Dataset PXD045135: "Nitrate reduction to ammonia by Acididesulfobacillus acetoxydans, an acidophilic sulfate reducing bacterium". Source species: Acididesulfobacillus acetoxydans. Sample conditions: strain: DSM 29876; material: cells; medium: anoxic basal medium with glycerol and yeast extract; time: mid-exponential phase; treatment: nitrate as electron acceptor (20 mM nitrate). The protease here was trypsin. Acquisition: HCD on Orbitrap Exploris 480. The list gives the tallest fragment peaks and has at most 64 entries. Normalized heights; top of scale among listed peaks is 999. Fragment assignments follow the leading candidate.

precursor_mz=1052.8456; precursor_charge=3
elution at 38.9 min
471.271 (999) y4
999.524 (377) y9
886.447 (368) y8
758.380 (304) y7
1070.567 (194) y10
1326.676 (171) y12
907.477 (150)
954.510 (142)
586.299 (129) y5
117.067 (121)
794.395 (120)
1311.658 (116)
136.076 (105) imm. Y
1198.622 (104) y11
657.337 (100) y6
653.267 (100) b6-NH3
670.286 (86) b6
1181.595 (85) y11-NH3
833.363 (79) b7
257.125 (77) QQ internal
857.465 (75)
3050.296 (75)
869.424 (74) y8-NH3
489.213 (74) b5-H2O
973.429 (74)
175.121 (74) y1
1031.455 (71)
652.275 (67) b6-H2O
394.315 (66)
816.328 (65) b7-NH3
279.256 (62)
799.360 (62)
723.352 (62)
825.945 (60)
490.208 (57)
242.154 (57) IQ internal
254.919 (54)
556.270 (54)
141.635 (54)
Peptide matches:
- GYNTAYYQNSVVNNEIQQAIQTADPAQR | fairly high, 90%
PTMs: none; Mass error: +7.6 ppm; Bonds covered: 12 of 27; Organism: Acididesulfobacillus acetoxydans; Observed mass: 3155.515 Da; Order not fixed by the main ion series: G1-Y6, Q8-I16, P25-Q27